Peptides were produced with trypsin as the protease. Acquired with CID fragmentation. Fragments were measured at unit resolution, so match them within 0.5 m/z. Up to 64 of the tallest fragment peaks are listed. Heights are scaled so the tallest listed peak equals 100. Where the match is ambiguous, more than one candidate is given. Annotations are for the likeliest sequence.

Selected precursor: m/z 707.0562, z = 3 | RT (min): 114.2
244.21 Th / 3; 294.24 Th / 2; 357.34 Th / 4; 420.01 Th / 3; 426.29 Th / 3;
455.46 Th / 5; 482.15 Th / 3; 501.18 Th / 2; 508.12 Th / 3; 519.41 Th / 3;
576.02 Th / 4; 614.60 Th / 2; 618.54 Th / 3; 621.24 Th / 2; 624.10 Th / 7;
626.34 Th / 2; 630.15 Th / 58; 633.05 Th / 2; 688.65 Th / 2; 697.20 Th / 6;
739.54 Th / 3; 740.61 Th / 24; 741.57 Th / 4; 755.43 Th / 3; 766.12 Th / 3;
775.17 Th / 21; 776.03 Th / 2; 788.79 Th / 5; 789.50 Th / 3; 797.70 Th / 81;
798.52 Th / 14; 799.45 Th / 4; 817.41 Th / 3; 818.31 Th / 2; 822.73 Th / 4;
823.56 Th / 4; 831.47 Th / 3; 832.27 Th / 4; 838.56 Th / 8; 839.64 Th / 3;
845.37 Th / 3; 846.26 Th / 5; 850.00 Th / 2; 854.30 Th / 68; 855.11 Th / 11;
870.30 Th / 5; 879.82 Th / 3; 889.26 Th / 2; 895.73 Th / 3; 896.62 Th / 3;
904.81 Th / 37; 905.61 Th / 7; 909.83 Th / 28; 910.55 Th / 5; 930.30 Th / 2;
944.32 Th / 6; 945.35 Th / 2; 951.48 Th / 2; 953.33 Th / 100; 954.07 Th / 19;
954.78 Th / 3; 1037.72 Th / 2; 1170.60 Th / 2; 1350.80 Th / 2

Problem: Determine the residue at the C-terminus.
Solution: Lysine, symbol K.

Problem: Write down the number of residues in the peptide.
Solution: The peptide has 19 residues.

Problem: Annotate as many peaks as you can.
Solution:
y2: 244.21
b3-H2O: 294.24
y3: 357.34
y9^2+: 519.41
y10^2+: 576.02
y12^2+: 697.20
y13^2+: 740.61
y14^2+: 797.70
y7: 838.56
y7 iso1: 839.64
y15^2+: 854.30
y16^2+: 904.81
y8: 909.83
y17^2+: 953.33
y9: 1037.72

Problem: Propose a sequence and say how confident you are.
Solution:
* DVPTINSQNIQAPLRDLPK (confident, 99%)

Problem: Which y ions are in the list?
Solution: y2, y3, y7, y8, y9, y10, y12, y13, y14, y15, y16 and y17.

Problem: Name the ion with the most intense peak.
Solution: m/z 953.33 is y17^2+: the last 17 residues (PTINSQNIQAPLRDLPK), charge 2+.

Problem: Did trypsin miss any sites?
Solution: n = 1; after R15.

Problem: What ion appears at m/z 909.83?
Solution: Ion: y8. m/z: 909.83. Corresponds to the last 8 residues (APLRDLPK), charge 1+.